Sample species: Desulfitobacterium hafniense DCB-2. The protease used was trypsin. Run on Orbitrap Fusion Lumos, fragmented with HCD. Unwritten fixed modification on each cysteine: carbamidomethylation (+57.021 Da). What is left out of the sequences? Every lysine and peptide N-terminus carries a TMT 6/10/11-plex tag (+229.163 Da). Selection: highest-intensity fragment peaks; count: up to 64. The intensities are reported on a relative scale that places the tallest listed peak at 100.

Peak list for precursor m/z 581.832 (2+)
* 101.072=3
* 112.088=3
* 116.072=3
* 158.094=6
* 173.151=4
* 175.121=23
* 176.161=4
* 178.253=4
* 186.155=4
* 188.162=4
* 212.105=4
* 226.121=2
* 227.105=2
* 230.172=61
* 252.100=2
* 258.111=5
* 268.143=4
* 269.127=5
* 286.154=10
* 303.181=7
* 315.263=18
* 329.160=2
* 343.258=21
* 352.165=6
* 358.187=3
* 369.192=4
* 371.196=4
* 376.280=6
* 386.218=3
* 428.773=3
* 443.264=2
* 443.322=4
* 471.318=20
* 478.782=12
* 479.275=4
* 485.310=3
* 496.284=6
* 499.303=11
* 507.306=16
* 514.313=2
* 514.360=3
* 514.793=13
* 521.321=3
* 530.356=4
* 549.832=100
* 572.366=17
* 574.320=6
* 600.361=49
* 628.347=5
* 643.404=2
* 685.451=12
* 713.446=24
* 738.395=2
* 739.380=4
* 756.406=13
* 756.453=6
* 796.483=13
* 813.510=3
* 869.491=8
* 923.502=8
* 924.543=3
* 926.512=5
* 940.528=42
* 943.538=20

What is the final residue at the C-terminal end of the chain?
Arginine, R.

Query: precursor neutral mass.
1161.649 Da, obtained as 2 × (m/z − 1.00728).

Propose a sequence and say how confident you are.
IQELM[+15.9949]QR
How sure: confident

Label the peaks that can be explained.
[(549.83, "precursor-CH4SO^2"), (230.17, "tag ion"), (600.36, "b3"), (713.45, "b4"), (175.12, "y1"), (343.26, "b1"), (471.32, "b2"), (315.26, "a1"), (572.37, "a3"), (756.41, "y6-CH4SO"), (796.48, "b5-CH4SO"), (685.45, "a4"), (499.30, "y4-CH4SO"), (286.15, "y2-NH3"), (303.18, "y2"), (158.09, "y1-NH3"), (628.35, "y5-CH4SO"), (443.32, "a2"), (371.20, "int(QEL)"), (101.07, "Imm-Q"), (386.22, "y3-CH4SO"), (924.54, "b6-CH4SO"), (112.09, "Imm-R-NH3")]